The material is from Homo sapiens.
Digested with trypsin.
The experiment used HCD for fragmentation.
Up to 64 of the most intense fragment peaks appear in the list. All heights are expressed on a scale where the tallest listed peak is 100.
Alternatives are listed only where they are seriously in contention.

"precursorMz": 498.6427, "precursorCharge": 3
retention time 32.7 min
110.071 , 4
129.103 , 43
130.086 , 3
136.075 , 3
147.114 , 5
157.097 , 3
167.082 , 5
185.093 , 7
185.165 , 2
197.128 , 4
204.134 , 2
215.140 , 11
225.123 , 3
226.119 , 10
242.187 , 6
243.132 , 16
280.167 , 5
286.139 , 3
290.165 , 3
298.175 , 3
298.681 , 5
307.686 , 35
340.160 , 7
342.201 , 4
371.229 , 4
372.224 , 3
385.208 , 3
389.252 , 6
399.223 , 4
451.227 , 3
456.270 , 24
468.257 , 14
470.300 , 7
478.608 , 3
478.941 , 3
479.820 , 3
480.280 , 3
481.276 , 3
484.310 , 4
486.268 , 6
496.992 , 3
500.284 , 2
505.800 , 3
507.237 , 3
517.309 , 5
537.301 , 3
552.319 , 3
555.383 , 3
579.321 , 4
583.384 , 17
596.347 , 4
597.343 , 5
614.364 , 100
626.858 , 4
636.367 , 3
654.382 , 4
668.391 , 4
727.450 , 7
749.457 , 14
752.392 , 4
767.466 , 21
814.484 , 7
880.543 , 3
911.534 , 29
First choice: LKELVPSIPQNKK
Confidence: 99%
Elemental formula: C68H120N18O19
Mass error: +5.7 ppm
Cleavages seen: 10 of 12
Protein: DNA-binding protein inhibitor ID-2 (ID2, Q02363)
Species: Homo sapiens
Precursor neutral mass: 1492.906 Da
Order not fixed by the main ion series: L1-K2, N11-K12
Ions assigned: 129.103 y1-H2O | 130.086 y1-NH3 | 147.114 y1 | 157.097 int(PS-CO) | 167.082 int(PS-H2O) | 185.093 int(PS) | 197.128 int(VP) | 215.140 int(EL-CO) | 225.123 int(EL-H2O) | 226.119 int(PQ) | 242.187 b2 | 243.132 int(EL) | 280.167 int(PSI-H2O) | 298.175 int(PSI) | 307.686 y5++ | 340.160 int(PQN) | 342.201 int(ELV) | 371.229 b3 | 372.224 y3-NH3 | 389.252 y3 | 456.270 y8++ | 468.257 int(PQNK) | 470.300 int(KELV) | 484.310 b4 | 500.284 y4-NH3 | 505.800 y9++ | 517.309 y4 | 583.384 b5 | 597.343 y5-NH3 | 614.364 y5 | 727.450 y6 | 749.457 b7-H2O | 767.466 b7 | 814.484 y7 | 880.543 b8 | 911.534 y8